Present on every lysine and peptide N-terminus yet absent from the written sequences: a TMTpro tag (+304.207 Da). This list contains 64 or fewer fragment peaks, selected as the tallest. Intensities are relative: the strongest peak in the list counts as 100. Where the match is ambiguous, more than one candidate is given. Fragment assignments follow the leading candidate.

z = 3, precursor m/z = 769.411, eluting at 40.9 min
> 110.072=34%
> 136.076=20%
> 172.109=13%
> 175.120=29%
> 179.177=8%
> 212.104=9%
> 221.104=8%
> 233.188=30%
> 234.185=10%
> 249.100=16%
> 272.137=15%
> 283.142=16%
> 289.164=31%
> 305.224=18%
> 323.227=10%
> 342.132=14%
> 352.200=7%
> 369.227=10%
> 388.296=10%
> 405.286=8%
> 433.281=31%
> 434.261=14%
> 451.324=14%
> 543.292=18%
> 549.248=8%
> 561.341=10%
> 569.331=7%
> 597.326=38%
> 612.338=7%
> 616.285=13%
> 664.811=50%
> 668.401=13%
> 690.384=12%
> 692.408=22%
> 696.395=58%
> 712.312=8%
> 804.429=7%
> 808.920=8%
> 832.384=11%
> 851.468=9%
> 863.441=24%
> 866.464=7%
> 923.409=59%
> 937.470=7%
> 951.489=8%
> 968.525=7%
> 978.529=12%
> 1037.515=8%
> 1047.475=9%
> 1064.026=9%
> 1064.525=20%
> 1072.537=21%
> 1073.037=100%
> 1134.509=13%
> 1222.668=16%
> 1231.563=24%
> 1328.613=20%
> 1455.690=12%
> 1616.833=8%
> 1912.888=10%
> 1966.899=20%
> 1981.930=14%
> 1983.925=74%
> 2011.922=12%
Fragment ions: [(175.120, "y1 +R"), (289.164, "y2 +N"), (549.248, "y4 +ME"), (712.312, "y5 +Y"), (923.409, "y7 +PN"), (1616.833, "y11"), (808.920, "y11(2+)"), (937.470, "y13(2+) +QE"), (433.281, "b1 +Q"), (561.341, "b2 +Q"), (690.384, "b3 +E"), (804.429, "b5 +GG"), (951.489, "b6 +F"), (692.408, "b7(2+) +K"), (272.137, "y2-17"), (405.286, "a1"), (136.076, "immonium Y")]
Hits:
1) QQEGGFKPNYMENR - 99%
Molecular formula: C88[13C]14H158N24[15N]4O30S
Calculated mass: 2305.1770 Da
Share of listed intensity explained: 24%
Cleavages seen: 10 of 13
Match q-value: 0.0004
Protein: Paraspeckle component 1 (Pspc1, Q8R326)
Position in protein: 374-387
Organism: Mus musculus
Precursor neutral mass: 2305.211 Da

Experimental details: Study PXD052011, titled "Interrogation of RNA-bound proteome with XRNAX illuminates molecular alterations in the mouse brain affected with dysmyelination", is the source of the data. The sample was taken from Mus musculus. The study used XRNAX RNA-protein interactome capture after UV crosslinking of mouse brain homogenates to profile RNA-bound proteins in dysmyelinated (shiverer) brain compared with wild type, alongside whole brain proteomics. Homogenization by cryo-pulverization or Dounce homogenization was also compared. Samples were TMT-multiplexed, so each run holds several conditions. Experimental condition: material: whole brain. Enzyme: trypsin. Tandem mass spectra were obtained on Q Exactive HF-X by means of HCD fragmentation.